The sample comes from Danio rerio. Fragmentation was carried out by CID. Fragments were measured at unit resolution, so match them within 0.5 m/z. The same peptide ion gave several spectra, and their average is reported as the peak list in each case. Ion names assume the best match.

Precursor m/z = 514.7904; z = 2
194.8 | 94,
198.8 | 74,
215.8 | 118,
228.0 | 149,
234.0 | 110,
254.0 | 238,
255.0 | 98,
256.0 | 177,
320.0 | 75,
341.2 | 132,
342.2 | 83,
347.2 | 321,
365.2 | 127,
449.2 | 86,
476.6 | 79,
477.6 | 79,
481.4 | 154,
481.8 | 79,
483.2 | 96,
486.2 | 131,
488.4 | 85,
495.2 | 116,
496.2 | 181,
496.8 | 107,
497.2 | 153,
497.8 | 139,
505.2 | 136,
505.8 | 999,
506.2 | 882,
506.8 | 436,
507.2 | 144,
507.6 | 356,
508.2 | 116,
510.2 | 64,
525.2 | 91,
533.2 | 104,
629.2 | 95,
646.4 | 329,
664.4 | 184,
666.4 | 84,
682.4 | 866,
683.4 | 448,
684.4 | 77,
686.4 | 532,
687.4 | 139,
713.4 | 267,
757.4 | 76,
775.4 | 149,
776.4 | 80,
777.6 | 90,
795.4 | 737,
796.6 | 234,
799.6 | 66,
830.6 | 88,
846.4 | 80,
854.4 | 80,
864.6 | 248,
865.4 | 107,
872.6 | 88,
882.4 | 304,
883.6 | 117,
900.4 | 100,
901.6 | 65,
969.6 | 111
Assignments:
y2 +SK	234.0
y3 +L	347.2
y5 +GE	533.2
y6 +L	646.4
y7 +E	775.4
b2 +RP	254.0
b4 +EL	496.2
b6 +GE	682.4
b7 +L	795.4
b8 +S	882.4
y7-H2O	757.4
b3-H2O	365.2
b6-H2O	664.4
precursor-H2O++	505.8
b6 13C	683.4
y7 13C	776.4
b7 13C	796.6
b8 13C	883.6
Sequences that fit: {"RPELGELSK": 0.99}
Modified residues: none
Formula: C44H77N13O15
Share of listed intensity explained: 45%
Order not fixed by the main ion series: R1-P2, G5-E6